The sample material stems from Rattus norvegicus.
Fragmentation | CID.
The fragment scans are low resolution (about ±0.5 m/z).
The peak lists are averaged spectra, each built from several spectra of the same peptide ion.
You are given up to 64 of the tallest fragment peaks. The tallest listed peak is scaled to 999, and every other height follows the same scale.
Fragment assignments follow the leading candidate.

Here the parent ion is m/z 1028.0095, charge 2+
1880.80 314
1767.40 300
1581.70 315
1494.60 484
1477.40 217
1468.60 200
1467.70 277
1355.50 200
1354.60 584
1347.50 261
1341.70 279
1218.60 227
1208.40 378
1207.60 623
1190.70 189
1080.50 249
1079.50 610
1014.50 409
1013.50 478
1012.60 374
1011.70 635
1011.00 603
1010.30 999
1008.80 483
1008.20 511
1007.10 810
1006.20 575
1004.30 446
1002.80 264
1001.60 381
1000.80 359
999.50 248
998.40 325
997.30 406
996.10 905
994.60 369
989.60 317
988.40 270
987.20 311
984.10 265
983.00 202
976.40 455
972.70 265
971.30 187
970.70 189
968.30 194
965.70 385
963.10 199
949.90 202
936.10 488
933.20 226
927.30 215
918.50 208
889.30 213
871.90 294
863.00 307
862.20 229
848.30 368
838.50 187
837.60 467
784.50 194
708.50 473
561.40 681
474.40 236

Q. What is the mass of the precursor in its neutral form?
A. It comes to 2054.004 Da, via (m/z − 1.00728) × 2.

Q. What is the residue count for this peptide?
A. It contains 16 residues.

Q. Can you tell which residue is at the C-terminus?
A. Arginine, R.

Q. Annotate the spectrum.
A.
474.40 → y3
561.40 → y4
708.50 → y5
837.60 → y6
965.70 → y7
1079.50 → y8
1207.60 → y9
1354.60 → y10
1467.70 → y11
871.90 → y13++
936.10 → y14++
848.30 → b7
976.40 → b8
1218.60 → b10
1347.50 → b11
1494.60 → b12
1581.70 → b13
1880.80 → b15
1190.70 → a10 or y9-NH3
838.50 → y6 isotope
1080.50 → y8 isotope
1208.40 → y9 isotope
1355.50 → y10 isotope
1468.60 → y11 isotope

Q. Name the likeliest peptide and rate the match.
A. AIQQM[Oxidation]LFQNQEFSWLR (0.99)

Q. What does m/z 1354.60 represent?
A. The ion y10 gives the peak at m/z 1354.60; it corresponds to the last 10 residues (FQNQEFSWLR), charge 1+.

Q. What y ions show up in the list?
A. y3, y4, y5, y6, y7, y8, y9, y10, y11, y13 and y14.